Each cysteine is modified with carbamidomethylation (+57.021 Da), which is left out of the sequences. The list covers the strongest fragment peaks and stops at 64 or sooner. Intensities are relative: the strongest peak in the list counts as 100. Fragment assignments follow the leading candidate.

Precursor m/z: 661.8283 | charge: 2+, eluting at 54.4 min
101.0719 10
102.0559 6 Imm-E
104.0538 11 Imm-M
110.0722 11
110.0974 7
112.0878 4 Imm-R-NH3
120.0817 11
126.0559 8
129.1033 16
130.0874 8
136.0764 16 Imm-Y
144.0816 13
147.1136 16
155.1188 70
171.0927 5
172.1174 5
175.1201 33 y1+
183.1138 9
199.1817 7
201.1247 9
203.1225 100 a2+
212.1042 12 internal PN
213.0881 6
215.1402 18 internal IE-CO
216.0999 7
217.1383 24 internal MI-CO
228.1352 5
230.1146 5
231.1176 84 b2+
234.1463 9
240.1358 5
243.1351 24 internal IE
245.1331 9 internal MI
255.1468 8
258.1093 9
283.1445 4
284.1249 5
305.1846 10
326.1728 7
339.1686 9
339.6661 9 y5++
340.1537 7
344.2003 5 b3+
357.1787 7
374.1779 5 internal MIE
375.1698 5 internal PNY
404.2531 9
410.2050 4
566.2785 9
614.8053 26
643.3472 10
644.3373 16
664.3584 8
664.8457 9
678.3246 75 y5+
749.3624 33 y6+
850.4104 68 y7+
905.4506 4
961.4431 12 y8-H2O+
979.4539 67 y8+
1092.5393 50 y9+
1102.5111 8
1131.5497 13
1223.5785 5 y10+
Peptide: VMIETAPNYER [high]
Formula: C57H91N15O19S | Mass error: +6.4 ppm | Matched intensity: 61% | Bonds covered: 7 of 10 | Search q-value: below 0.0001 | Protein's organism: Candida albicans | Residues the ladder does not order: P7-E10

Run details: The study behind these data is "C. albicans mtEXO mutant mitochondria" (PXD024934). This sample is of Candida albicans origin. Sample conditions: material: isolated mitochondria; extract: FASP trypsin digest. Digested with trypsin. Spectra were acquired by HCD fragmentation; the instrument was LTQ Orbitrap Elite.